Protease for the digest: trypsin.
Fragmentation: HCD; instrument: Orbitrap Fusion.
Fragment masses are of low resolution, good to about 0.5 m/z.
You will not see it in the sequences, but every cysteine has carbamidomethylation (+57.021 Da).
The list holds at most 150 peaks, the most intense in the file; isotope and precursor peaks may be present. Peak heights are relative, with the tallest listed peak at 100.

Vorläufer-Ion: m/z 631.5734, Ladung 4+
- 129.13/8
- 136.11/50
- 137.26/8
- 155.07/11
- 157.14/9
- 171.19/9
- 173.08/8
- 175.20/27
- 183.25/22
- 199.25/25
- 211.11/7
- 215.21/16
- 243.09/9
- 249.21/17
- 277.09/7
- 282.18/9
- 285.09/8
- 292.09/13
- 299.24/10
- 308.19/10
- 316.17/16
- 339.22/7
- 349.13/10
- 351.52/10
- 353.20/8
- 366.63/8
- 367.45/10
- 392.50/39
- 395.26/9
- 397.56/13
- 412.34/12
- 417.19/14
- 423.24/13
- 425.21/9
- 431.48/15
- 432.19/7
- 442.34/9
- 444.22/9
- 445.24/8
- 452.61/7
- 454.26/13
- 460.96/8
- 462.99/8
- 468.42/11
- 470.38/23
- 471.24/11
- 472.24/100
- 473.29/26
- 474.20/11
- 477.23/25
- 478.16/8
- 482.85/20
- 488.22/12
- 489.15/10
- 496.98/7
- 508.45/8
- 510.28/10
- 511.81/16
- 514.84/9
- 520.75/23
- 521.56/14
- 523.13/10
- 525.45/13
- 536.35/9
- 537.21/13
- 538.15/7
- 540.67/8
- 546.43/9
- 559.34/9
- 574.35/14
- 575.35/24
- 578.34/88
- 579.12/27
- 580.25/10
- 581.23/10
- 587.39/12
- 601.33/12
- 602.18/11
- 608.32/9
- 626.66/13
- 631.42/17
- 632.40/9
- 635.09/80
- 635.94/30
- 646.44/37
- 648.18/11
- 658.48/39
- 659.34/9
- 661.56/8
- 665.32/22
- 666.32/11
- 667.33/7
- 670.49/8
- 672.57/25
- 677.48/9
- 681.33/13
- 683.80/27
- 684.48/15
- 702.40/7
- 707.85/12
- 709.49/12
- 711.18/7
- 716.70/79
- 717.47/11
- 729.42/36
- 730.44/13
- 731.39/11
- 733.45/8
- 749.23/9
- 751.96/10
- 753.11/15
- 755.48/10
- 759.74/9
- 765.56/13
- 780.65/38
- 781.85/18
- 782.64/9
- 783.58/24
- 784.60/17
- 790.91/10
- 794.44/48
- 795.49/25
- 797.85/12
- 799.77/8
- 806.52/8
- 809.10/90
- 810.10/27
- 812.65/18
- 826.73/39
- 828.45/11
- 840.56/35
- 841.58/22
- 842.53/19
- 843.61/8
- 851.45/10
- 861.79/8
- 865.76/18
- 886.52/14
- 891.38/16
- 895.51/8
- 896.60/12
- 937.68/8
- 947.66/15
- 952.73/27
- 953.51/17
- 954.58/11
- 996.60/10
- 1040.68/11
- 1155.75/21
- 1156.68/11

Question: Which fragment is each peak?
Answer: 136.11: Imm-Y | 171.19: b2 | 175.20: y1 | 308.19: b3 | 392.50: y7^2 | 423.24: b4 | 536.35: b5 | 575.35: y5 | 578.34: y11^2 | 635.09: y12^2 | 646.44: y6 | 665.32: b6 | 666.32: b6 M+1 | 716.70: y13^2 | 751.96: y14^2 | 780.65: y15^2 | 783.58: y7 | 794.44: b7 | 795.49: b7 M+1 | 809.10: y16^2 | 840.56: y8 | 841.58: y8 M+1 | 865.76: y17^2 | 1040.68: y10 | 1155.75: y11 | 1156.68: y11 M+1

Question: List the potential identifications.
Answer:
1. LGHDIEELGGAYIDSLGHAGMLVR (confidence 0.99)

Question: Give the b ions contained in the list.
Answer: b2, b3, b4, b5, b6 and b7.

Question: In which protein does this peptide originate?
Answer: Gamma-glutamyltransferase (KEC54_05900, A0AAX3WKK1), residues 486 to 509; number of other genes with the same peptide: 1.